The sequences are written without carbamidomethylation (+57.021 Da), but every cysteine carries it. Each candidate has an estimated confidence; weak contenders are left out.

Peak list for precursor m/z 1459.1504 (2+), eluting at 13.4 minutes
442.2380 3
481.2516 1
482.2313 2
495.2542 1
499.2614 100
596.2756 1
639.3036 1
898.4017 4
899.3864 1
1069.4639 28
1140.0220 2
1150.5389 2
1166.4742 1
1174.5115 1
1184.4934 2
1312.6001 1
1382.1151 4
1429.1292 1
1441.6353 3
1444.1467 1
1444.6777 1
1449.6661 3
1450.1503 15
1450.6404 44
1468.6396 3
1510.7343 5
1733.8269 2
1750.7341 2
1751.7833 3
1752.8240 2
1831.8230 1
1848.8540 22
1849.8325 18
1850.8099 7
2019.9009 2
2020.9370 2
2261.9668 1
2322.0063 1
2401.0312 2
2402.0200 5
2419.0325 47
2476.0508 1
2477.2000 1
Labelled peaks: 442.2380 [y4] | 499.2614 [y5 +G] | 898.4017 [y9] | 1069.4639 [y11 +GN] | 1184.4934 [y12 +D] | 1468.6396 [y15 +AGR] | 1140.0220 [y24++] | 1382.1151 [y30++] | 495.2542 [b6] | 639.3036 [b8 +GS] | 1150.5389 [b14] | 1449.6661 [b17 +P(+15.99)GE] | 1733.8269 [b20 +AGR] | 1848.8540 [b21 +D] | 2019.9009 [b23 +GN] | 2419.0325 [b27] | 2476.0508 [b28 +G] | 482.2313 [y5-NH3] | 596.2756 [y6-H2O] | 1166.4742 [y12-H2O] | 1750.7341 [y18-NH3] | 2261.9668 [y24-NH3] | 1174.5115 [y25-H2O++] | 1831.8230 [b21-NH3] | 2401.0312 [b27-H2O] | 2402.0200 [b27-NH3] | 1450.1503 [p-H2O++] | 1450.6404 [p-NH3++]
Call: GPP(+15.99)GAVGSP(+15.99)GVNGAP(+15.99)GEAGRDGNP(+15.99)GNDGPP(+15.99)GR
Estimated probability: 0.35
Other contenders: other (0.65)
Measured neutral mass: 2916.286 Da

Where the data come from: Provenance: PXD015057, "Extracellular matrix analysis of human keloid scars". The sample under study is from Homo sapiens. Sample conditions: material: dermis (de-epithelialized skin); extract: 4 M guanidine hydrochloride (integral ECM fraction). Digestion enzyme: trypsin. Run on Q Exactive.